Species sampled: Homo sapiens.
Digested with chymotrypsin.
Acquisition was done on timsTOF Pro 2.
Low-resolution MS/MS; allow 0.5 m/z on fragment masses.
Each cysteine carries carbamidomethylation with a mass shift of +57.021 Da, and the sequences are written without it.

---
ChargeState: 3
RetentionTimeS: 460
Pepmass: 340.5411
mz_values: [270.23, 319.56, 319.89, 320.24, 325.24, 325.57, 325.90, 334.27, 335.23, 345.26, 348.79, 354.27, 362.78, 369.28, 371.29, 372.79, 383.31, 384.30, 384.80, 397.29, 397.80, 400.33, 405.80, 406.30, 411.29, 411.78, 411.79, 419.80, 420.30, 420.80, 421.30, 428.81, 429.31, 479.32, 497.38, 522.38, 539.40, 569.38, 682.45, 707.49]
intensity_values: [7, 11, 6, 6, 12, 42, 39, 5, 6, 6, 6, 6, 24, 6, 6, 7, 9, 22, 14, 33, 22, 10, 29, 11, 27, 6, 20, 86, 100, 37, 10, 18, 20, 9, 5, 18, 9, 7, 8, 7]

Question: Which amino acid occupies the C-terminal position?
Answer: Tyrosine, written Y.

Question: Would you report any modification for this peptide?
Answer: No.

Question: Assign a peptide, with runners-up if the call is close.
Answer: RLLRKGNY
Est. probability: 0.99

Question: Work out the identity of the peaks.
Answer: 319.56 is y5(2+), 383.31 is b3, 539.40 is b4, 334.27 is b5(2+), 362.78 is b6(2+), 419.80 is b7(2+), 325.24 is b5-H2O(2+), 707.49 is b6-NH3